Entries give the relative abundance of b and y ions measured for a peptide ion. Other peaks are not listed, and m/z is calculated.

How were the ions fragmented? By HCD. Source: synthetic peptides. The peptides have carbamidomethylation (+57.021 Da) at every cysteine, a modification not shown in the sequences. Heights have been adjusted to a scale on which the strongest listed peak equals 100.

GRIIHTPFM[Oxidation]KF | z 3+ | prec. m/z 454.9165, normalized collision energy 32
| 166.086 | 71 | [y1];
| 214.130 | 15 | [b2];
| 289.182 | 100 | [b5(2+)];
| 294.181 | 24 | [y2];
| 327.214 | 20 | [b3];
| 339.706 | 46 | [b6(2+)];
| 343.173 | 22 | [y5(2+)];
| 388.232 | 5 | [b7(2+)];
| 440.298 | 77 | [b4];
| 461.767 | 11 | [b8(2+)];
| 535.284 | 13 | [b9(2+)];
| 577.357 | 74 | [b5];
| 588.285 | 14 | [y4];
| 678.405 | 17 | [b6];
| 685.338 | 33 | [y5]

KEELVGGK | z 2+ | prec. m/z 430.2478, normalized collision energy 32
| 147.113 | 100 | [y1];
| 204.134 | 20 | [y2];
| 258.145 | 18 | [b2];
| 261.156 | 24 | [y3];
| 357.195 | 11 | [b7(2+)];
| 473.308 | 11 | [y5];
| 602.351 | 16 | [y6];
| 713.383 | 11 | [b7];
| 731.393 | 32 | [y7]

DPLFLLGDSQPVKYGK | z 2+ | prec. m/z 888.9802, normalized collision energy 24
| 147.113 | 7 | [y1];
| 204.134 | 25 | [y2];
| 213.087 | 8 | [b2];
| 326.171 | 44 | [b3];
| 367.198 | 37 | [y3];
| 473.239 | 54 | [b4];
| 495.293 | 23 | [y4];
| 586.324 | 68 | [b5];
| 596.322 | 4 | [y11(2+)];
| 652.864 | 6 | [y12(2+)];
| 691.414 | 40 | [y6];
| 699.408 | 54 | [b6];
| 726.398 | 28 | [y13(2+)];
| 756.429 | 12 | [b7];
| 782.940 | 13 | [y14(2+)];
| 815.927 | 3 | [b15(2+)];
| 819.472 | 3 | [y7];
| 831.467 | 100 | [y15(2+)];
| 871.456 | 25 | [b8];
| 906.504 | 34 | [y8];
| 958.488 | 5 | [b9];
| 1021.531 | 14 | [y9];
| 1078.553 | 82 | [y10];
| 1086.547 | 15 | [b10];
| 1191.637 | 50 | [y11];
| 1282.668 | 6 | [b12];
| 1304.721 | 39 | [y12];
| 1410.763 | 4 | [b13];
| 1451.789 | 15 | [y13];
| 1573.826 | 9 | [b14];
| 1630.848 | 3 | [b15]

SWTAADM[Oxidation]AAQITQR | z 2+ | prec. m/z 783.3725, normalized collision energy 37
| 175.119 | 38 | [y1];
| 274.119 | 100 | [b2];
| 303.178 | 21 | [y2];
| 375.166 | 27 | [b3];
| 404.225 | 72 | [y3];
| 446.203 | 3 | [b4];
| 517.241 | 2 | [b5];
| 517.309 | 42 | [y4];
| 632.267 | 1 | [b6];
| 645.368 | 50 | [y5];
| 716.405 | 71 | [y6];
| 787.442 | 66 | [y7];
| 934.477 | 18 | [y8];
| 1049.504 | 21 | [y9];
| 1120.542 | 20 | [y10];
| 1191.579 | 14 | [y11];
| 1292.626 | 10 | [y12]

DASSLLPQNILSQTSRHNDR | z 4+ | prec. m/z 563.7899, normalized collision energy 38
| 175.119 | 100 | [y1];
| 187.071 | 41 | [b2];
| 274.103 | 9 | [b3];
| 290.146 | 4 | [y2];
| 404.189 | 4 | [y3];
| 474.219 | 9 | [b5];
| 507.247 | 4 | [y8(2+)];
| 541.248 | 9 | [y4];
| 550.763 | 56 | [y9(2+)];
| 555.952 | 26 | [y14(3+)];
| 587.304 | 8 | [b6];
| 607.305 | 93 | [y10(2+)];
| 631.341 | 7 | [y16(3+)];
| 663.847 | 23 | [y11(2+)];
| 720.869 | 76 | [y12(2+)];
| 784.898 | 29 | [y13(2+)];
| 833.424 | 92 | [y14(2+)];
| 889.966 | 8 | [y15(2+)]

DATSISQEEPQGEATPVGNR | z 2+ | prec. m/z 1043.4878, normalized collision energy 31
| 175.119 | 5 | [y1];
| 187.071 | 5 | [b2];
| 288.119 | 6 | [b3];
| 289.162 | 2 | [y2];
| 346.183 | 17 | [y3];
| 375.151 | 7 | [b4];
| 488.235 | 4 | [b5];
| 542.305 | 62 | [y5];
| 563.286 | 5 | [y11(2+)];
| 575.267 | 3 | [b6];
| 643.352 | 15 | [y6];
| 703.326 | 2 | [b7];
| 714.389 | 14 | [y7];
| 832.368 | 7 | [b8];
| 843.432 | 4 | [y8];
| 900.453 | 15 | [y9];
| 961.411 | 6 | [b9];
| 1028.512 | 4 | [y10];
| 1125.565 | 100 | [y11];
| 1254.607 | 21 | [y12];
| 1383.650 | 19 | [y13];
| 1511.708 | 9 | [y14];
| 1598.740 | 31 | [y15];
| 1711.825 | 2 | [y16]

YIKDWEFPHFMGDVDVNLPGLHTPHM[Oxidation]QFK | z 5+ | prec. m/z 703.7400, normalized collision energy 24
| 147.113 | 1 | [y1];
| 277.155 | 1 | [b2];
| 294.181 | 1 | [y2];
| 402.197 | 1 | [y6(2+)];
| 418.203 | 1 | [b6(2+)];
| 422.240 | 1 | [y3];
| 436.889 | 22 | [y11(3+)];
| 452.721 | 1 | [y7(2+)];
| 474.583 | 2 | [y12(3+)];
| 491.737 | 1 | [b7(2+)];
| 512.598 | 1 | [y13(3+)];
| 520.277 | 1 | [b4];
| 521.250 | 2 | [y8(2+)];
| 545.621 | 2 | [y14(3+)];
| 556.250 | 1 | [b13(3+)];
| 569.275 | 1 | [y4];
| 577.792 | 1 | [y9(2+)];
| 583.963 | 1 | [y15(3+)];
| 589.273 | 1 | [b14(3+)];
| 606.303 | 4 | [y10(2+)];
| 608.793 | 1 | [b9(2+)];
| 616.986 | 1 | [y16(3+)];
| 627.615 | 3 | [b15(3+)];
| 654.830 | 100 | [y11(2+)];
| 655.328 | 71 | [y17(3+)];
| 660.638 | 1 | [b16(3+)];
| 674.335 | 1 | [y18(3+)];
| 698.652 | 1 | [b17(3+)];
| 706.334 | 1 | [y5];
| 711.372 | 7 | [y12(2+)];
| 747.847 | 1 | [b11(2+)];
| 768.393 | 12 | [y13(2+)];
| 776.358 | 1 | [b12(2+)];
| 803.387 | 2 | [y6];
| 817.927 | 2 | [y14(2+)];
| 833.872 | 5 | [b13(2+)];
| 835.398 | 2 | [b6];
| 875.441 | 1 | [y15(2+)];
| 883.406 | 3 | [b14(2+)];
| 904.435 | 1 | [y7];
| 940.919 | 19 | [b15(2+)];
| 982.467 | 1 | [b7];
| 990.453 | 6 | [b16(2+)];
| 1041.493 | 1 | [y8];
| 1047.475 | 13 | [b17(2+)];
| 1104.017 | 2 | [b18(2+)];
| 1216.579 | 1 | [b9]

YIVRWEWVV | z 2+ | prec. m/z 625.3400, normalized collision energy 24
| 118.086 | 11 | [y1];
| 217.155 | 27 | [y2];
| 277.155 | 10 | [b2];
| 517.266 | 46 | [b7(2+)];
| 566.801 | 23 | [b8(2+)];
| 847.446 | 29 | [b6];
| 973.525 | 18 | [y7];
| 1033.525 | 100 | [b7];
| 1132.594 | 34 | [b8]

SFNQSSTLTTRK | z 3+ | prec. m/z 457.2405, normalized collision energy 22
| 147.113 | 1 | [y1];
| 235.108 | 12 | [b2];
| 253.158 | 1 | [y4(2+)];
| 303.214 | 1 | [y2];
| 309.700 | 1 | [y5(2+)];
| 349.151 | 1 | [b3];
| 360.224 | 1 | [y6(2+)];
| 403.740 | 1 | [y7(2+)];
| 404.262 | 1 | [y3];
| 447.256 | 7 | [y8(2+)];
| 477.209 | 1 | [b4];
| 505.309 | 4 | [y4];
| 511.285 | 9 | [y9(2+)];
| 568.307 | 100 | [y10(2+)];
| 618.393 | 1 | [y5];
| 641.841 | 5 | [y11(2+)];
| 651.273 | 1 | [b6];
| 719.441 | 1 | [y6];
| 752.321 | 1 | [b7];
| 806.473 | 1 | [y7];
| 893.505 | 2 | [y8]